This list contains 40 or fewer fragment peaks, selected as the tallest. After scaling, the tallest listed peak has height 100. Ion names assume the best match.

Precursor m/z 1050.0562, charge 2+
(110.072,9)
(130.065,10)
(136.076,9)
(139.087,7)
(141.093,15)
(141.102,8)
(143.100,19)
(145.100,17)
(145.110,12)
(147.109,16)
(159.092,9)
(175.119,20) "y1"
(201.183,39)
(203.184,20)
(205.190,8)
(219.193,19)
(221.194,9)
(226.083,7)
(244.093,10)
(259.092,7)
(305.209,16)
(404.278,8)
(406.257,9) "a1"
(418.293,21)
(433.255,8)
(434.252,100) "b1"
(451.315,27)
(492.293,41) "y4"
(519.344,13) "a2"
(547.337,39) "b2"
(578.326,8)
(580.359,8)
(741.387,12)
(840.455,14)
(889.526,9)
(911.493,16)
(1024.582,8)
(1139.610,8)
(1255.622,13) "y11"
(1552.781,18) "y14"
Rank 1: (itraq8)-ELPLSPAFFGEDGIFR
Match confidence: very likely
Mods: an iTRAQ 8-plex tag on the N-terminus | Matched intensity: 38% | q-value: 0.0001 | Species: Homo sapiens | Order not fixed by the main ion series: P3-S5, P6-D12, G13-F15

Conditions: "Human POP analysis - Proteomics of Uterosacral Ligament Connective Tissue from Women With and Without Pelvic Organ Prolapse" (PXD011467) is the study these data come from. Sample origin: Homo sapiens. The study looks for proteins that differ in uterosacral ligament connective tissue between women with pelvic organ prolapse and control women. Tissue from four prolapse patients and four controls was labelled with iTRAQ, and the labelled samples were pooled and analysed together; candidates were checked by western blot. Tissue ground in liquid nitrogen, extracted in SDS/DTT/Tris buffer at 95 °C with sonication, tryptic digestion, iTRAQ labelling, LC-MS/MS on a Q Exactive. Sample details: material: uterosacral ligament connective tissue. The protease used was trypsin. Instrument for these spectra: Q Exactive.